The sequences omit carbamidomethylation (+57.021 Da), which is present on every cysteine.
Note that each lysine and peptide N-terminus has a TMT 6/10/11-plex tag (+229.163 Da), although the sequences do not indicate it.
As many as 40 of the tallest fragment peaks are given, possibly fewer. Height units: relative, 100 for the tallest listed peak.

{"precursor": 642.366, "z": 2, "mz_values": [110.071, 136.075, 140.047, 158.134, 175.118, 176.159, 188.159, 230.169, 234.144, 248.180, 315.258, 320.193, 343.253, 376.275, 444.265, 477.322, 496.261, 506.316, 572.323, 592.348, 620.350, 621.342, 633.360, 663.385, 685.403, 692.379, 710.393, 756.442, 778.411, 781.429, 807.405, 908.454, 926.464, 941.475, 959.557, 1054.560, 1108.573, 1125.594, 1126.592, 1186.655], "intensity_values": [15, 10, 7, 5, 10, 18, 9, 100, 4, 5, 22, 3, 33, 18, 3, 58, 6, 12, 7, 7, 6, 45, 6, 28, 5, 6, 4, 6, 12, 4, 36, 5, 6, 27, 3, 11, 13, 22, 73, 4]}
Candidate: LYDADTK
ID confidence: confident, 99%
Formula: C52[13C]8H96N10[15N]2O18
Bond coverage: 6 of 6
From protein: Tudor domain-containing protein (NEMVEDRAFT_v1g245679, A7SJJ0)
Residues the ladder does not order: none
Peak assignments: immonium Y 136.075, whole tag 230.169, a(1) 315.258, b(1) 343.253, y(1) 376.275, y(2) 477.322, b(2) 506.316, y(3) 592.348, b(3) 621.342, p-H2O 2+ 633.360, y(4) 663.385, b(4) 692.379, y(5) 778.411, b(5) 807.405, b(6) 908.454, y(6) 941.475

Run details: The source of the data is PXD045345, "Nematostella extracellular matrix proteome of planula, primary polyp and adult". The sample was sourced from Nematostella vectensis. The sample: material: decellularized mesoglea (extracellular matrix). The peptides come from proteins digested with trypsin. MS used: Q Exactive.